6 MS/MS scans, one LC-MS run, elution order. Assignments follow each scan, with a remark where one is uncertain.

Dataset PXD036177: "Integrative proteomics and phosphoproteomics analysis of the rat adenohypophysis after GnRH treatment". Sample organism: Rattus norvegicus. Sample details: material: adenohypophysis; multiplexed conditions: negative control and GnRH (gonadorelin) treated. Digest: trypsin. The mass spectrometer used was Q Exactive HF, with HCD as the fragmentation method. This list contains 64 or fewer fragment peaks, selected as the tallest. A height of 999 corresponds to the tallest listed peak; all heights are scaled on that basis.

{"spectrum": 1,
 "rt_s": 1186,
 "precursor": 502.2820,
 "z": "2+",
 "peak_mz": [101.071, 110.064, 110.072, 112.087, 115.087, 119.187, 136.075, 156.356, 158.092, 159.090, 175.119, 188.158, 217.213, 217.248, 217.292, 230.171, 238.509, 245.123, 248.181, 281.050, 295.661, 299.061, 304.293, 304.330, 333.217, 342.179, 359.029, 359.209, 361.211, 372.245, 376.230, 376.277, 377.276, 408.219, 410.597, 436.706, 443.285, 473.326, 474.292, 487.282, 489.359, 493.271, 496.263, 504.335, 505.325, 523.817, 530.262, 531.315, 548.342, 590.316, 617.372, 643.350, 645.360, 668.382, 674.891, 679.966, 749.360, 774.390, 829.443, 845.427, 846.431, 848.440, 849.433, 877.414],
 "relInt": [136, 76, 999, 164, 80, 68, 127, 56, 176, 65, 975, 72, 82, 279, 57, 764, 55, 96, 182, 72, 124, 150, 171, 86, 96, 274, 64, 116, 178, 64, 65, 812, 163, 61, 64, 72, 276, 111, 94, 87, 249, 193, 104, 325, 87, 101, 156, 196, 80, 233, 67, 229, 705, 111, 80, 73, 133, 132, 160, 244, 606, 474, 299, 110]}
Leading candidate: [TMT6plex]-MLGNPSR - 95%
Assignments: imm. R-NH3 112.087; y1-NH3 158.092; y1 175.119; cleaved tag 230.171; y2-NH3 245.123; a1 333.217; y3-NH3 342.179; y3 359.209; b1 361.211; b2 474.292; p-H2O²⁺ 493.271; y5 530.262; b3 531.315; y6 643.350; b4 645.360; b6 829.443

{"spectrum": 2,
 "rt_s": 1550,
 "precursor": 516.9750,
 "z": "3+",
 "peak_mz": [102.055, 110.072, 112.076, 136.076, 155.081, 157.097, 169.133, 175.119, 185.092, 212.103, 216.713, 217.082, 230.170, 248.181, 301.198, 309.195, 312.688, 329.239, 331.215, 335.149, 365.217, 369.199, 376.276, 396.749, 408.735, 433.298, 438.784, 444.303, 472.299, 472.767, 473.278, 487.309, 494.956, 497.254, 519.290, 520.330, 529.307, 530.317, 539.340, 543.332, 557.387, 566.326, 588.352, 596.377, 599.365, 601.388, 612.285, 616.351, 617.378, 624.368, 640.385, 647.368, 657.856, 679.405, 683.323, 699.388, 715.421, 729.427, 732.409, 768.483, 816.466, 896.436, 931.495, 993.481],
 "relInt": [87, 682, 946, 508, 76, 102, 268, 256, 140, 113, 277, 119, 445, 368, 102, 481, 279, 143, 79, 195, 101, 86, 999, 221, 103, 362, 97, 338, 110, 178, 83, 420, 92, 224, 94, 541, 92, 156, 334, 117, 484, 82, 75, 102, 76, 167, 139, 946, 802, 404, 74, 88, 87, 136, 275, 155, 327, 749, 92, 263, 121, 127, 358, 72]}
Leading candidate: [TMT6plex]-VSAHPVPLSTGVR - 99%
Assignments: imm. H 110.072; y1 175.119; cleaved tag 230.170; b4²⁺ 312.688; b1 329.239; y7²⁺ 365.217; b3 487.309; y5 519.290; a4 596.377; b4 624.368; y7 729.427

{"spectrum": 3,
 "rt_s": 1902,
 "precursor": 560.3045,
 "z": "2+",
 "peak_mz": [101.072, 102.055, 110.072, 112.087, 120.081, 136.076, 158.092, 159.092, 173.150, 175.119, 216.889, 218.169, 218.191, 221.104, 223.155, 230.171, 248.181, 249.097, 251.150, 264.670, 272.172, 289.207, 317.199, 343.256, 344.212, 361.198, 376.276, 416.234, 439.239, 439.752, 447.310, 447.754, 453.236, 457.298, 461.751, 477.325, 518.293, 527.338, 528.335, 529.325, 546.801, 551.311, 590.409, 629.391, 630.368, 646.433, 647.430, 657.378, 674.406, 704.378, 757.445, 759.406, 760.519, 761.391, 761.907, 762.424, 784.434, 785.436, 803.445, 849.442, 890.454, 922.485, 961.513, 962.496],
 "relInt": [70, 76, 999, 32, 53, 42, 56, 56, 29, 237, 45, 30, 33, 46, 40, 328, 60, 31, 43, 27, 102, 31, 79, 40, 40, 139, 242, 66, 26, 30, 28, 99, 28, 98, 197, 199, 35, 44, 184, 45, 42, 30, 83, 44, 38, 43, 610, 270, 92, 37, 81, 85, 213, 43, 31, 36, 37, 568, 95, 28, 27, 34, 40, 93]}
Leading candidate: [TMT6plex]-ADITEWR - 90%
Assignments: imm. E 102.055; imm. R-NH3 112.087; y1-NH3 158.092; imm. W 159.092; y1 175.119; cleaved tag 230.171; y2 361.198; b2 416.234; b3 529.325; b4 630.368; y5 704.378; b5 759.406

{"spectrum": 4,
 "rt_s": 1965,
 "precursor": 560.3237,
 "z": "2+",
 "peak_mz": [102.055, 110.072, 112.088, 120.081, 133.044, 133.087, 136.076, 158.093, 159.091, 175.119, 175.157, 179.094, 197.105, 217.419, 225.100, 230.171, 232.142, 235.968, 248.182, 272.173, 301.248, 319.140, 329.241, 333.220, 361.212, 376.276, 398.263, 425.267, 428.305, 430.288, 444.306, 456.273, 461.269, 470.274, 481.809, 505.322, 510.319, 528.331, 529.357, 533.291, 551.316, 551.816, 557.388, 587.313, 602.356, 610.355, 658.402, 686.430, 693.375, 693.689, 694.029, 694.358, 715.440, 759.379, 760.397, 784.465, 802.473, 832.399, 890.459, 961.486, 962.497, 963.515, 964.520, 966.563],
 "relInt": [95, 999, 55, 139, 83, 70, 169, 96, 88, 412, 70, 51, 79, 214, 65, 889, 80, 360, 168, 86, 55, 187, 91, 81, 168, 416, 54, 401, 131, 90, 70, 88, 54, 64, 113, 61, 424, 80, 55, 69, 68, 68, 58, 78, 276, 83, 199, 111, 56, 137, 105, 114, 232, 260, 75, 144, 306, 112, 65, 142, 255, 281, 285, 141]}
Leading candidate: [TMT6plex]-TLLEC[Carbamidomethyl]VR - 70%; alternatively [TMT6plex]-LTLEMQR - 20%
Assignments for the leading candidate: imm. E 102.055; imm. R-NH3 112.088; imm. C(cam) 133.044; y1-NH3 158.093; y1 175.119; cleaved tag 230.171; b2 444.306; p-H2O²⁺ 551.316; p-NH3²⁺ 551.816; b3 557.388; b4 686.430

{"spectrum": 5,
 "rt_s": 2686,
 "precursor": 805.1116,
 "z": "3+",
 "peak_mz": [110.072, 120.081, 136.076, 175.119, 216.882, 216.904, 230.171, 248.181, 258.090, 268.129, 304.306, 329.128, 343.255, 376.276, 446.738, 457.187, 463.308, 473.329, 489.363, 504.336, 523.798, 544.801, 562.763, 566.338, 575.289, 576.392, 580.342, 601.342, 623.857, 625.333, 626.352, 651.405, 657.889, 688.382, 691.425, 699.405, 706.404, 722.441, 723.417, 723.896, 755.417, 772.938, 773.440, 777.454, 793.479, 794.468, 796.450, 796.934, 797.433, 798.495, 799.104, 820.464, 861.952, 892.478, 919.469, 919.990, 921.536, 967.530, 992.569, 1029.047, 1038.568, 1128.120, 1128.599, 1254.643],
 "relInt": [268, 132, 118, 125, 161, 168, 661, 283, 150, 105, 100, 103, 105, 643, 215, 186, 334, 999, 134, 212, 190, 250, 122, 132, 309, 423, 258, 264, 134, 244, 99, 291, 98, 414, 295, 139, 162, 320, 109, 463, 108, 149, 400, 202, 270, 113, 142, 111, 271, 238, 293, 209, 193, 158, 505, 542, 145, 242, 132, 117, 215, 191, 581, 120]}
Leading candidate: [TMT6plex]-ETDK[TMT6plex]NISEAFEDLSK[TMT6plex] - 99%
Assignments: imm. F 120.081; cleaved tag 230.171; y1 376.276; y2 463.308; b5²⁺ 523.798; b3 575.289; y3 576.392; b6²⁺ 580.342; b7²⁺ 623.857; b8²⁺ 688.382; y4 691.425; b9²⁺ 723.896; b10²⁺ 797.433; p-H2O³⁺ 799.104; y5 820.464; b11²⁺ 861.952; b12²⁺ 919.469; y6 967.530; y7 1038.568; y9 1254.643

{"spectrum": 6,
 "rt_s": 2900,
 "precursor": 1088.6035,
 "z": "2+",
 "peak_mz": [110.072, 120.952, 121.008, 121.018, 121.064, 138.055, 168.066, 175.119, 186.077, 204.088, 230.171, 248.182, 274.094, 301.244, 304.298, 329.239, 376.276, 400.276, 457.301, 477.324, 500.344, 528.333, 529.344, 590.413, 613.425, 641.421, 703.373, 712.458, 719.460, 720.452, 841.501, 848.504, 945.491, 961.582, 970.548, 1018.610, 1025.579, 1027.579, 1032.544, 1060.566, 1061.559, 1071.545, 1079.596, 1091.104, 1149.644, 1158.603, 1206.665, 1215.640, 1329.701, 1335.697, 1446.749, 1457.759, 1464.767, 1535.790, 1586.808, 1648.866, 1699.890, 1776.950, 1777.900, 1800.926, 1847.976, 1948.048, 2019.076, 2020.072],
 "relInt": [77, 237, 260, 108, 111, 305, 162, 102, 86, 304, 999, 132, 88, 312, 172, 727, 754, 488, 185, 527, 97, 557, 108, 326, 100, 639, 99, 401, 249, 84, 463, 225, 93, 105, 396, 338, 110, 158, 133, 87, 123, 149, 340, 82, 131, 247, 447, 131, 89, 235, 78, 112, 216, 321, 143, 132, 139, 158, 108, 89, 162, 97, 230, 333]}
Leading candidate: [TMT6plex]-VAGALAEEGMGLEEITK[TMT6plex] - 99%
Assignments: cleaved tag 230.171; a1 301.244; b1 329.239; y1 376.276; b2 400.276; b3 457.301; y2 477.324; a4 500.344; b4 528.333; y3 590.413; a5 613.425; b5 641.421; b6 712.458; y4 719.460; b7 841.501; y5 848.504; y6 961.582; b8 970.548; y7 1018.610; b9 1027.579; p-H2O²⁺ 1079.596; y8 1149.644; b10 1158.603; y9 1206.665; b11 1215.640; y10 1335.697; y11-H2O 1446.749; b13 1457.759; y11 1464.767; y12 1535.790; b14 1586.808; y13 1648.866; b15 1699.890; y15 1776.950; b16 1800.926; y16 1847.976